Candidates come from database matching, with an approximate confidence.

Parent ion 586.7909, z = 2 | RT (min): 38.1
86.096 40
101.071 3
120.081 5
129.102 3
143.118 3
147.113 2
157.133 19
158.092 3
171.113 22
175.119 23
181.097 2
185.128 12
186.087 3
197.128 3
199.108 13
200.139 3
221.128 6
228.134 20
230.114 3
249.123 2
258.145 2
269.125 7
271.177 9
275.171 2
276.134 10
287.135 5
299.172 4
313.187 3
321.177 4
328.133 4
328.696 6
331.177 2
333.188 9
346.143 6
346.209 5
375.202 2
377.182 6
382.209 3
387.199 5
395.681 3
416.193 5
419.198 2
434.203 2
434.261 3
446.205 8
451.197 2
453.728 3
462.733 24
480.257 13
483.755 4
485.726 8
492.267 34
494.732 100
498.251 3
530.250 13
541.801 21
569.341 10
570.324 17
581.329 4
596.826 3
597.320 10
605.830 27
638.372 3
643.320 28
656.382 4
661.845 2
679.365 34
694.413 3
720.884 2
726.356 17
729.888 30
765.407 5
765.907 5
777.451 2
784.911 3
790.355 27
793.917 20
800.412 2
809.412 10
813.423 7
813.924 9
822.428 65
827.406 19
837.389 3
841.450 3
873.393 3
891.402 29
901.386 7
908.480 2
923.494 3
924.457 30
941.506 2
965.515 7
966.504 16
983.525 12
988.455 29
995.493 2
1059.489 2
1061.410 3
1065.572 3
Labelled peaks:
86.096	immonium L/I
120.081	immonium F
157.133	a2+
158.092	y1-NH3+
175.119	y1+
185.128	b2+
328.133	internal PTM(ox)-H2O
333.188	y3+
346.143	internal PTM(ox)
395.681	y6++
446.205	y7++
462.733	y8-CH4SO++
480.257	y4+
485.726	y8-H2O++
494.732	y8++
498.251	y9-CH4SO++
530.250	y9++
643.320	y5+
726.356	y6-CH4SO+
790.355	y6+
827.406	y7-CH4SO+
873.393	y7-H2O+
891.402	y7+
924.457	y8-CH4SO+
988.455	y8+
995.493	y9-CH4SO+
1059.489	y9+
First choice: IAPTM(ox)YFGTR 99%
Calculated mass: 1171.5696 Da
Intensity explained: 45%
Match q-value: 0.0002
Observed mass: 1171.567 Da
Residues whose order the peaks leave open: G8-T9
Likely also present: IGGATFQVPTEIRPDR, charge 3, m/z 586.31; its peaks: b2+ 171.113, b3+ 228.134, b4+ 299.172, y3+ 387.199, y5+ 656.382, y8+ 983.525

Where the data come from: Sample: Prevotella intermedia ATCC 25611 = DSM 20706. Recorded for this sample: strain: ATCC 25611. The proteins underwent trypsin digestion. What were the spectra measured on? Orbitrap Fusion Lumos.